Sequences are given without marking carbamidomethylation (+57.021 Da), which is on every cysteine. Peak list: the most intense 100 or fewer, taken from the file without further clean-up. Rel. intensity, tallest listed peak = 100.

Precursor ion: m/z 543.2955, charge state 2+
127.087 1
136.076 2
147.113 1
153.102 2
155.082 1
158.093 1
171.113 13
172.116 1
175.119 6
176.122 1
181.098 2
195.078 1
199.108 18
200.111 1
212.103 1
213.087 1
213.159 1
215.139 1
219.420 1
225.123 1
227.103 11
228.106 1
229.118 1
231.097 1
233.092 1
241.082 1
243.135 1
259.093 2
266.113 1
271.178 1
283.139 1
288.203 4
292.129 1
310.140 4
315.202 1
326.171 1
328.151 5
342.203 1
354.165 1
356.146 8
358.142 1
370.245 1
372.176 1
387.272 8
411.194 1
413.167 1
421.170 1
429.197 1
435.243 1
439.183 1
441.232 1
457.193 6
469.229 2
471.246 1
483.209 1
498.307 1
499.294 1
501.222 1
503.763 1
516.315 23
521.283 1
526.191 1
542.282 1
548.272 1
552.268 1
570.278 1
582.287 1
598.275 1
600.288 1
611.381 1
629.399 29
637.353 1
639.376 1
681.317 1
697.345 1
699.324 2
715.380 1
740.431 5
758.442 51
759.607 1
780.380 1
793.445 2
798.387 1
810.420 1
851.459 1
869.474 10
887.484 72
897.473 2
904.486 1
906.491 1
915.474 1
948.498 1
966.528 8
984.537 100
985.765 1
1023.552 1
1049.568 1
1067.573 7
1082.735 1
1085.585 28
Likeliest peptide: TPEEIEVLR (99%)
Calculated monoisotopic mass: 1084.5764 Da; Precursor mass error: +0.0 ppm; Explained intensity: 93%; Backbone bonds with an ion: 8 of 8; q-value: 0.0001; Order not shown by the fragments: none
Peak annotations: y1-NH3 at 158.093, a2 at 171.113, a2 iso1 at 172.116, y1 at 175.119, y1 iso1 at 176.122, b2-H2O at 181.098, b2 at 199.108, b2 iso1 at 200.111, int. VL at 213.159, int. EI-CO at 215.139, int. EI-H2O at 225.123, int. PE at 227.103, int. PE iso1 at 228.106, int. EV at 229.118, int. EE-CO at 231.097, int. EE-H2O at 241.082, int. EI at 243.135, int. EE at 259.093, y2-NH3 at 271.178, y2 at 288.203, b3-H2O at 310.140, y5++ at 315.202, b3 at 328.151, int. IEV at 342.203, int. EEI-H2O at 354.165, int. PEE at 356.146, y3-NH3 at 370.245, int. EEI at 372.176, y3 at 387.272, a4 at 429.197, y7-H2O++ at 435.243, b4-H2O at 439.183, b4 at 457.193, int. PEEI at 469.229, int. EIEV at 471.246, y4-H2O at 498.307, int. EEIE at 501.222, y4 at 516.315, a5 at 542.282, b5-H2O at 552.268, b5 at 570.278, int. PEEIE at 598.275, y5 at 629.399, int. PEEIEV at 697.345, b6 at 699.324, y6-H2O at 740.431, y6 at 758.442, b7-H2O at 780.380, b7 at 798.387, y7-H2O at 869.474, y7 at 887.484, y8-H2O at 966.528, y8 at 984.537, precursor at 1085.585

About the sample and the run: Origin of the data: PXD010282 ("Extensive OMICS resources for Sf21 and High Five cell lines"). The study's record names Spodoptera frugiperda and Trichoplusia ni. Experimental condition: strain: High Five; material: cells; extract: tryptic peptides, high pH reversed-phase prefractionated; method: MaxQuant Andromeda peak list, HCD FTMS. Protease for the digest: trypsin. Fragments with a clear isotope pattern were recalculated as singly charged ions.